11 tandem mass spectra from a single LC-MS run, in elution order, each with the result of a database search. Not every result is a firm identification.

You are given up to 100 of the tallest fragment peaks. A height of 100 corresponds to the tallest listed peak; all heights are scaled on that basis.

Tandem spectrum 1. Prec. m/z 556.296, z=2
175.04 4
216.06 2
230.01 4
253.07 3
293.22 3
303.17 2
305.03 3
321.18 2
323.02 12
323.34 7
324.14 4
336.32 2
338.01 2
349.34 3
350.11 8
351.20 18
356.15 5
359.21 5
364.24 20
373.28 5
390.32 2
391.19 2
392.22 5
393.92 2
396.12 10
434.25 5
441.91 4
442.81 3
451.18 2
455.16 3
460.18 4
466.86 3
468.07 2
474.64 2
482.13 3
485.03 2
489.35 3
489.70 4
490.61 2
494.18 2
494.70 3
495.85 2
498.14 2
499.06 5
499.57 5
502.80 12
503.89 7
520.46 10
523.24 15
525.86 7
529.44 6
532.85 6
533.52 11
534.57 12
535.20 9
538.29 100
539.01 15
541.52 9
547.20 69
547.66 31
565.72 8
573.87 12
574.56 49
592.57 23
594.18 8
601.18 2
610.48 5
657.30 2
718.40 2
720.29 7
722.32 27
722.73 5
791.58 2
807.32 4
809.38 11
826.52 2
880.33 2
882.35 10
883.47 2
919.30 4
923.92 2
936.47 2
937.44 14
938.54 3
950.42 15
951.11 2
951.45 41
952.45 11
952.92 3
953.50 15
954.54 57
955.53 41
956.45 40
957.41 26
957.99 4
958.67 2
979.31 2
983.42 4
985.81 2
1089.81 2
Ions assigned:
| m/z | ion |
|---|---|
| 175.04 | y1 |
| 303.17 | y2 |
| 364.24 | a1 |
| 390.32 | y3 |
| 392.22 | b1 |
| 523.24 | b2 |
| 547.20 | prec-H2O^2 |
| 594.18 | b3 |
| 720.29 | y6 |
| 722.32 | b4 |
| 809.38 | b5 |
| 937.44 | b6 |
| 938.54 | b6 isotope |
Leading candidate: (+304.21)-SMAQSQR [weak]

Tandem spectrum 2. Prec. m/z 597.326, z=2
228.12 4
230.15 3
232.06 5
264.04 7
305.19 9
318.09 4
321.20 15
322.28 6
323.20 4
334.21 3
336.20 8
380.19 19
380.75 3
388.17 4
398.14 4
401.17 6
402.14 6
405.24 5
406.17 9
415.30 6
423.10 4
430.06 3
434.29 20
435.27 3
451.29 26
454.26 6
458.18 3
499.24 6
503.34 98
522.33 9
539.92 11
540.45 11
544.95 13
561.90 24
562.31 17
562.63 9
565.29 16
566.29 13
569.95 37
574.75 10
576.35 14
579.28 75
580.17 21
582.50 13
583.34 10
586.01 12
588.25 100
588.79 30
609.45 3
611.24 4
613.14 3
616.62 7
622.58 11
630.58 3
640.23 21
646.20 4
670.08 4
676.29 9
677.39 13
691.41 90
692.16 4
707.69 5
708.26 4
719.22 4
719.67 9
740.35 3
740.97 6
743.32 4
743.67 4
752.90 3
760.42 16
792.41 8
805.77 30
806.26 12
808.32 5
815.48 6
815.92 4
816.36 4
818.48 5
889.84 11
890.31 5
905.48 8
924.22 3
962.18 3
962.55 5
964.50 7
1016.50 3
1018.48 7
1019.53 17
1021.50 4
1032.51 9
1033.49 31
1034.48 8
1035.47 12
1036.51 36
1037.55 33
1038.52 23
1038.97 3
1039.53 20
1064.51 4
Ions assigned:
| m/z | ion |
|---|---|
| 434.29 | b1 |
| 435.27 | b1 isotope |
| 503.34 | y4 |
| 562.31 | b2 |
| 588.25 | prec-H2O^2 |
| 691.41 | b3 |
| 760.42 | y6 |
| 792.41 | b4 |
| 905.48 | b5 |
| 1019.53 | b6 |
Leading candidate: (+304.21)-EQETINR [very weak] or (+304.21)-EAADTLNR [very weak]

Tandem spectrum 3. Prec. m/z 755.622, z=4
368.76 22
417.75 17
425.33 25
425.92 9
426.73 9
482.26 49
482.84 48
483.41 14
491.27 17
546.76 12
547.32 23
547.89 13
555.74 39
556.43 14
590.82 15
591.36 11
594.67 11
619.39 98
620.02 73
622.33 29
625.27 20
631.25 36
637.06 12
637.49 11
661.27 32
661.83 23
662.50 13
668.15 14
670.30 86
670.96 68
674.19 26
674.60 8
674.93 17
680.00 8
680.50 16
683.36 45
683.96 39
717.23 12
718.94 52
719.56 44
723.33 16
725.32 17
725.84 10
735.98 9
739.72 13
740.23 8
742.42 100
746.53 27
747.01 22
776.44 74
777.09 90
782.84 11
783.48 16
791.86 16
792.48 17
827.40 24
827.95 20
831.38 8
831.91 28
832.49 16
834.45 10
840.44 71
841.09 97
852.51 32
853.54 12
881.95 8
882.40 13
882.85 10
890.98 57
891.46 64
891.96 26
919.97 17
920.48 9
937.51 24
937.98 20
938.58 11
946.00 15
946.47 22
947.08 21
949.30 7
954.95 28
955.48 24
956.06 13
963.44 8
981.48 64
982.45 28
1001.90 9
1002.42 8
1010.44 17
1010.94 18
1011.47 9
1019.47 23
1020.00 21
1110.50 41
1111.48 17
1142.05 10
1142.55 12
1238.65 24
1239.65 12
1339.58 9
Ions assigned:
| m/z | ion |
|---|---|
| 482.84 | y5^2 |
| 619.39 | y8^2 |
| 622.33 | b3 |
| 683.36 | y9^2 |
| 718.94 | y10^2 |
| 776.44 | y11^2 |
| 791.86 | b11^2 |
| 827.40 | b12^2 |
| 834.45 | b5-H2O |
| 840.44 | y12^2 |
| 852.51 | b5 |
| 853.54 | b5 isotope |
| 890.98 | y13^2 |
| 919.97 | b14^2 |
| 963.44 | b15^2 or b6-H2O |
| 981.48 | b6 |
| 982.45 | b6 isotope |
| 1110.50 | b7 |
| 1111.48 | b7 isotope |
| 1142.05 | b18^2 |
| 1238.65 | b8 |
| 1239.65 | b8 isotope |
| 1339.58 | b9 |
Leading candidate: (+304.21)-STEETEEQTQDAQGSEDLK(+304.21)ER at M+1 [strong]
PTMs: a TMTpro tag on the N-terminus and a TMTpro tag on K19
Calculated mass: 3017.4558 Da
Share of listed intensity explained: 31%
Order taken from the database: S1-E3, E4-T5, S15-E16, D17-L18, K19-R21

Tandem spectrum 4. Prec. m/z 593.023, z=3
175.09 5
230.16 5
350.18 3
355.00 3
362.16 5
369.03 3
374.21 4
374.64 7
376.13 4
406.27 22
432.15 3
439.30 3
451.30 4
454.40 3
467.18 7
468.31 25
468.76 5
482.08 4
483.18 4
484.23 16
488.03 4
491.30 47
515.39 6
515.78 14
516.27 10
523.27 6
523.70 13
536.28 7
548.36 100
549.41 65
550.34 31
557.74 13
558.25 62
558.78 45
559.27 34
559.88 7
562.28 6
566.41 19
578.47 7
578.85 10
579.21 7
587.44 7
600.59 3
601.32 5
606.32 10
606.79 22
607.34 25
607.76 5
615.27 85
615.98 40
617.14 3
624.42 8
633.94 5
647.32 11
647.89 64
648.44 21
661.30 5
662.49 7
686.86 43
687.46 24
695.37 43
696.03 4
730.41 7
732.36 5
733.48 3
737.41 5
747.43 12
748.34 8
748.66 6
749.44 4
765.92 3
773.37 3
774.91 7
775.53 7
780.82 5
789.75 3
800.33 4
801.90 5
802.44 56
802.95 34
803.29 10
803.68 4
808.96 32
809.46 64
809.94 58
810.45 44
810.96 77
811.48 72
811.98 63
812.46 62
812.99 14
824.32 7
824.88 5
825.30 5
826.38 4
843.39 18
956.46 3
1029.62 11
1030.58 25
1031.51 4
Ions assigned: no assignments
Leading candidate: unknown

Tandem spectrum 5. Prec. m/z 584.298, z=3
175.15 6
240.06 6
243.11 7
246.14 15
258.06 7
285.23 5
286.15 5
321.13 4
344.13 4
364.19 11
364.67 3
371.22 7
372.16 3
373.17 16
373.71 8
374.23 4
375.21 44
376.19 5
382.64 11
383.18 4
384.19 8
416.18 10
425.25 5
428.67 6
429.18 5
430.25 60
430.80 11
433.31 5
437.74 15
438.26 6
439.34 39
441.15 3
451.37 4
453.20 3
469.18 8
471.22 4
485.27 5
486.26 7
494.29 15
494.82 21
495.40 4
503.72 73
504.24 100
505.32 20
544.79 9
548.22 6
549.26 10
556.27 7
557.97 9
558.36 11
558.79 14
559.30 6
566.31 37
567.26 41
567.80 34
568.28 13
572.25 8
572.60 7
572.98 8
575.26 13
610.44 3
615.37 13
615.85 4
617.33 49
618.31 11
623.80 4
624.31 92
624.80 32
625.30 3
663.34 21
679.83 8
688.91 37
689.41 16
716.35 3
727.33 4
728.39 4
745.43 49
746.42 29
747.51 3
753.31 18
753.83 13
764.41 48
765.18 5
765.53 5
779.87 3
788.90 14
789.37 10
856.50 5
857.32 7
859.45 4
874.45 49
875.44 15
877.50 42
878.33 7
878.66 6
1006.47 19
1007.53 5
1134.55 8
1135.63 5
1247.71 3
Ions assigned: no assignments
Leading candidate: none found

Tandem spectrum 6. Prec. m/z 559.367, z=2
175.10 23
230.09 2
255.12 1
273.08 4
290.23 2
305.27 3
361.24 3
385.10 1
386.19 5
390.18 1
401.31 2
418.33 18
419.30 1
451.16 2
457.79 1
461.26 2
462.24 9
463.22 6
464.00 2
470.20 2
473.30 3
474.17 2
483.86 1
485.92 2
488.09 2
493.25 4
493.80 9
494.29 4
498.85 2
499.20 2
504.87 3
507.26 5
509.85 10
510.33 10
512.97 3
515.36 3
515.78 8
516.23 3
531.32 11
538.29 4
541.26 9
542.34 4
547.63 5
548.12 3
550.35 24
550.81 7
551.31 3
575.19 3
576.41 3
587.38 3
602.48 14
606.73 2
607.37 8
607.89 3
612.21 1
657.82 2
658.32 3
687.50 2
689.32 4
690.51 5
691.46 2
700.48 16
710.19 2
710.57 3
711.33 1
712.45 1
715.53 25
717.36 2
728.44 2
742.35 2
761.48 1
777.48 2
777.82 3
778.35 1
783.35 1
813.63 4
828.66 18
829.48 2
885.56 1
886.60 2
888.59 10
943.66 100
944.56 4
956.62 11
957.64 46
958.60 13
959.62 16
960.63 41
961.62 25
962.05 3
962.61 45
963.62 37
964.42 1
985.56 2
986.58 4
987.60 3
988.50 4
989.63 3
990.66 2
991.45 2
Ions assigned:
| m/z | ion |
|---|---|
| 175.10 | y1 |
| 386.19 | y3-NH3 |
| 418.33 | b1 |
| 419.30 | b1 isotope |
| 531.32 | b2 |
| 550.35 | prec-H2O^2 |
| 587.38 | y5 |
| 602.48 | b3 |
| 700.48 | y6 |
| 715.53 | b4 |
| 828.66 | b5 |
| 829.48 | b5 isotope |
| 943.66 | b6 |
| 944.56 | b6 isotope |
Leading candidate: (+304.21)-LLALLDR [strong]
PTMs: a TMTpro tag on the N-terminus
Calculated mass: 1116.7191 Da
Share of listed intensity explained: 35%
Order taken from the database: none

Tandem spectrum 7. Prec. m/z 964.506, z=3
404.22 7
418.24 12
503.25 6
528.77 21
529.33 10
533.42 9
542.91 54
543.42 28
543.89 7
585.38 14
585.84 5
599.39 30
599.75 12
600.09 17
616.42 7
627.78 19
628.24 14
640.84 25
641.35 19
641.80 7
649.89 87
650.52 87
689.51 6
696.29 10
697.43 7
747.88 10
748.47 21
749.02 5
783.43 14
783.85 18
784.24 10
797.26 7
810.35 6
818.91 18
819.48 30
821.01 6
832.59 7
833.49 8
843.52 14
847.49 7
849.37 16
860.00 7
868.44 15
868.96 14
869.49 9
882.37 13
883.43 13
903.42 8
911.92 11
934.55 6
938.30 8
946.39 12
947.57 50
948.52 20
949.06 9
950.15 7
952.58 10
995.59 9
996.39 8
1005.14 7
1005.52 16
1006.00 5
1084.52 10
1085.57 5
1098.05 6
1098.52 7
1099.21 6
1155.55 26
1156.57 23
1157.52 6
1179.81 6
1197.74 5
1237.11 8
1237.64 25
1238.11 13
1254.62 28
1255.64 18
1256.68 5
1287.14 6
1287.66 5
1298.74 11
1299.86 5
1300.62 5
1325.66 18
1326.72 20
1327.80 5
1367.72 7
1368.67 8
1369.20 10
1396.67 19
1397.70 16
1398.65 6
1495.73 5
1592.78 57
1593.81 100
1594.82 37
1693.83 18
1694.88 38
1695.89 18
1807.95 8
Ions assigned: no assignments
Leading candidate: no peptide assigned

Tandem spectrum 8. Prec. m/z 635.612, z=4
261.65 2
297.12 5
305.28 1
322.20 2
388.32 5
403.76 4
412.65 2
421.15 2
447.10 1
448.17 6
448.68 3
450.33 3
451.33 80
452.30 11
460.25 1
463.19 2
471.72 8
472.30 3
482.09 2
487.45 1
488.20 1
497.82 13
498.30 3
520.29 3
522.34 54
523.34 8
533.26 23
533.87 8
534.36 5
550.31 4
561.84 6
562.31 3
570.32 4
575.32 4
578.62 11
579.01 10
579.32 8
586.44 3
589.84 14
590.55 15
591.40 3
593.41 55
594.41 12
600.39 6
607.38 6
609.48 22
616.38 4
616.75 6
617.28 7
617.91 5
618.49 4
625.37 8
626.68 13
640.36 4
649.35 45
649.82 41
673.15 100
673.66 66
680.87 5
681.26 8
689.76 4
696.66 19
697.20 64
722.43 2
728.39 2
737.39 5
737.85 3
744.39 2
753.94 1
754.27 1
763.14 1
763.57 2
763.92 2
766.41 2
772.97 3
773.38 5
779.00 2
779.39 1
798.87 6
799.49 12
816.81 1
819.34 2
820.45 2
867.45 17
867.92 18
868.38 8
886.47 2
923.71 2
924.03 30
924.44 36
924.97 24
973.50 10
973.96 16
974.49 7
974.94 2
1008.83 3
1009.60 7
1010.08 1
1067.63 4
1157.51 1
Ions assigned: no assignments
Leading candidate: no peptide assigned

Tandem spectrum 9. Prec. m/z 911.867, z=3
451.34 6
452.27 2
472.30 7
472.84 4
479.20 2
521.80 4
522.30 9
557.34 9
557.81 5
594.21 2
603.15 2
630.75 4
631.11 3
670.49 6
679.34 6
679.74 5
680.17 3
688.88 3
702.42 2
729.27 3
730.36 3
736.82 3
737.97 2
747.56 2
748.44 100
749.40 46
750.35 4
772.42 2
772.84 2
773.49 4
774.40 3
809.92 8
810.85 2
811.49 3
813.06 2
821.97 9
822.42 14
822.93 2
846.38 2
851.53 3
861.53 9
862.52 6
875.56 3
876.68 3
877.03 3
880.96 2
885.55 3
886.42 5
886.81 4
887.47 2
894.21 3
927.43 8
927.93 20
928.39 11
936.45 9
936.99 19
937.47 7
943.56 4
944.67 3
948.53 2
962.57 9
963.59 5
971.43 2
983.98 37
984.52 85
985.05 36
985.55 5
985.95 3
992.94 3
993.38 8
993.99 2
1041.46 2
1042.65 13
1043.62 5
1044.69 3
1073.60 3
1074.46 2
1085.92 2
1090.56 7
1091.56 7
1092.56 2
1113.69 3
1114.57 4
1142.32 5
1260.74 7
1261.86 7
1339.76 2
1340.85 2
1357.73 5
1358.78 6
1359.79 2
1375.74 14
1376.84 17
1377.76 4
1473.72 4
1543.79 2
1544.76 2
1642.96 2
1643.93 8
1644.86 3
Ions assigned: no assignments
Leading candidate: no confident match

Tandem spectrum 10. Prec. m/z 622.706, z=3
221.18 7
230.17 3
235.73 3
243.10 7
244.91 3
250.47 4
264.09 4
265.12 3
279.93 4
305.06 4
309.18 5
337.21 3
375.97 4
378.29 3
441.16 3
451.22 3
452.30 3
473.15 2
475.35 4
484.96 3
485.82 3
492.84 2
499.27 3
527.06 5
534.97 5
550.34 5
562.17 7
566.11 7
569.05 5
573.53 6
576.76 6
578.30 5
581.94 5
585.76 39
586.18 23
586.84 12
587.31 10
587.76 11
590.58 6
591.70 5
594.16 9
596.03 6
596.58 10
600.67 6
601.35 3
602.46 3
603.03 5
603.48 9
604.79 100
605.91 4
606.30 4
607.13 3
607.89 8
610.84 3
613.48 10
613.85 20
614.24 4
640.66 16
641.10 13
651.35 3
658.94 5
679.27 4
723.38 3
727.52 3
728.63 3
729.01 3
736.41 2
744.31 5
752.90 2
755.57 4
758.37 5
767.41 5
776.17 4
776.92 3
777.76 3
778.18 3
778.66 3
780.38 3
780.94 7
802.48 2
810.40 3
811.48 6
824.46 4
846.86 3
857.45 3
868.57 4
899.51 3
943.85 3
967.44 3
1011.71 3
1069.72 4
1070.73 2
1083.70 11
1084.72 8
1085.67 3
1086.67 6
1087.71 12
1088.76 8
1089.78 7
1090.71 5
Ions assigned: no assignments
Leading candidate: unknown

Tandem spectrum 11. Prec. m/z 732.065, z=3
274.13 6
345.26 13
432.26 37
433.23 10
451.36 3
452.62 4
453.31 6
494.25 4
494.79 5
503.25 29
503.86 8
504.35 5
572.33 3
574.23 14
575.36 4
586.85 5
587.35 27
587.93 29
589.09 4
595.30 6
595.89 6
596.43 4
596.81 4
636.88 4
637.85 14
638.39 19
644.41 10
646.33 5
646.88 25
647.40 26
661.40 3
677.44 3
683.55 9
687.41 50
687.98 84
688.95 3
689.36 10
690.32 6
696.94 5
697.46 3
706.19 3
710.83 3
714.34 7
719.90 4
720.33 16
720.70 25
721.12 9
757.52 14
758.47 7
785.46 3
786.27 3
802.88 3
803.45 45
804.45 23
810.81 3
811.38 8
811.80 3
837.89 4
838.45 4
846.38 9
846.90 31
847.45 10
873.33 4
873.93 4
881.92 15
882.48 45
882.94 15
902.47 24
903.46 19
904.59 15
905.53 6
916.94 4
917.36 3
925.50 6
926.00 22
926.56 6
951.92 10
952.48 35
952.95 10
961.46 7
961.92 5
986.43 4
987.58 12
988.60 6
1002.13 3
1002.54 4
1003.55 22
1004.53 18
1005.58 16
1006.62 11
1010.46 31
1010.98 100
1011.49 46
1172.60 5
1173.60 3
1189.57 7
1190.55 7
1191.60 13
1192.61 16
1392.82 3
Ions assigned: no assignments
Leading candidate: no peptide assigned

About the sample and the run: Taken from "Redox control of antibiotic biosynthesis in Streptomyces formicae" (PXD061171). Sample from Streptomyces formicae. Digest: trypsin. Mass spectrometer: Orbitrap Eclipse. Fragmentation method: CID. Fragment masses are of low resolution, good to about 0.5 m/z.